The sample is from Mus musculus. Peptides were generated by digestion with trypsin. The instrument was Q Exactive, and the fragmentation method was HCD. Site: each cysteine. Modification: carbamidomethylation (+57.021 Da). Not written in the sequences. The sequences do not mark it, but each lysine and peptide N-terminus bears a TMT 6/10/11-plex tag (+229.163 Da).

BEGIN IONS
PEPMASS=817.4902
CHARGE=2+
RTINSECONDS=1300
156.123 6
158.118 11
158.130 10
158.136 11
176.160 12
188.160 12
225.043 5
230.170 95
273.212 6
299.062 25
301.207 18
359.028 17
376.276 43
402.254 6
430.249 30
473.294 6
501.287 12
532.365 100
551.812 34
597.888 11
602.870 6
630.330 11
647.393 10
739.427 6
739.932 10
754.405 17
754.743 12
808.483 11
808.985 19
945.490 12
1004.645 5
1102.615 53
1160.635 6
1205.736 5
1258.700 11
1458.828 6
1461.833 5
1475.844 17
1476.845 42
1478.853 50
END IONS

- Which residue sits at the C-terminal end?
  It is lysine (K).

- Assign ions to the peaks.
  376.276: y1 +K; 532.365: y3 +GV; 647.393: y4 +D; 1004.645: y5 +K; 602.870: y7^2 +AE; 301.207: b1 +A; 430.249: b2 +E; 501.287: b3 +A; 630.330: b4 +E; 1102.615: b6 +KD; 551.812: b6^2; 1258.700: b8 +GV; 273.212: a1; 402.254: a2; 473.294: a3; 808.483: parent-H2O^2; 808.985: parent-NH3^2; 230.170: whole tag

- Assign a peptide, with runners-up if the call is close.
  AEAEKDGVK
Match probability: 0.99

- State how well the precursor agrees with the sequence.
  The calculated m/z equals 817.4900; accordingly, the error equals +0.2 ppm.